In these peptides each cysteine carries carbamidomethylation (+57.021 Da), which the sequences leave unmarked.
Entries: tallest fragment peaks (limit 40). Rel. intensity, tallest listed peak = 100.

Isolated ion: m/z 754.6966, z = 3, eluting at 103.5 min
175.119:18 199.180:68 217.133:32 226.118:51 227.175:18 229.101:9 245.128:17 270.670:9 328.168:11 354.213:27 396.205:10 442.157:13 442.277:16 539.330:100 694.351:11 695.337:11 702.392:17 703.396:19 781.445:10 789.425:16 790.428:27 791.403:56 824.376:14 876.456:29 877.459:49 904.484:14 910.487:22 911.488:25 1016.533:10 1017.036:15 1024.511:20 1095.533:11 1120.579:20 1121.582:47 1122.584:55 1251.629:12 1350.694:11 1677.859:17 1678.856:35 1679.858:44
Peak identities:
- y1, 175.119
- y5, 694.351
- y6, 791.403
- y6^2+, 396.205
- y7, 904.484
Putative peptide: AFSPENLSAPGGDDLPYEVQR [0.60]

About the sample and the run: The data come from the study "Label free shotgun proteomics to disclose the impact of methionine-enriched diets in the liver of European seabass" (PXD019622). The sample was sourced from Dicentrarchus labrax. Recorded for this sample: material: liver; time: 85 days of feeding. Protein digestion was performed with trypsin. Run on Q Exactive.